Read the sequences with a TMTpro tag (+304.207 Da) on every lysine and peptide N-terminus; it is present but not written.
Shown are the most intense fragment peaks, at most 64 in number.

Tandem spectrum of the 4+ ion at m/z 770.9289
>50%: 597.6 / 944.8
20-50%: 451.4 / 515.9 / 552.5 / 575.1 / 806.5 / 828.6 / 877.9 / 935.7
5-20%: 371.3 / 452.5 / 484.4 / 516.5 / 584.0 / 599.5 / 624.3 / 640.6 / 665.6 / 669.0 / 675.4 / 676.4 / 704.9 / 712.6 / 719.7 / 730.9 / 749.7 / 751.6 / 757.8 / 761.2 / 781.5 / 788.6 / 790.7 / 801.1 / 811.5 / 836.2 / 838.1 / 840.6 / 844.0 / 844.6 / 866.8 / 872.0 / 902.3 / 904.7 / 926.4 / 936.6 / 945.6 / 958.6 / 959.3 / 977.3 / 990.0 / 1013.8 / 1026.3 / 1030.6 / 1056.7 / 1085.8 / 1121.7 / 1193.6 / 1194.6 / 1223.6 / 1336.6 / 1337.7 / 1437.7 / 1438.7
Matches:
* LEQLNQYPDFNNYLIFVLTK	90%
Mods: only the fixed ones
Calculated mass: 3079.6880 Da
Mass error: -0.5 ppm
Matched intensity: 44%
Bonds covered: 9 of 19
Protein: Transportin-1 (TNPO1, Q92973)
Protein positions: 45-64
Observed mass: 3079.686 Da
Ion assignments: y1 = 451.4; y2 = 552.5; y3 = 665.6; y13²⁺ = 944.8; y14²⁺ = 1026.3; b3 = 675.4; b4 = 788.6; b5 = 902.3; b6 = 1030.6; b6²⁺ = 515.9; b7 = 1193.6; b7²⁺ = 597.6; b15²⁺ = 1085.8; y13-H2O²⁺ = 935.7; y1 iso1 = 452.5; b7 iso1 = 1194.6

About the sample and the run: The sample was prepared from Homo sapiens. Conditions of this sample: strain: HEK293T; material: cultured cells; extract: AHA-labelled newly synthesized proteins, streptavidin enrichment. Digestion: trypsin. Run on Orbitrap Fusion Lumos, fragmented with CID. MS2 resolution: low (0.5 m/z tolerance).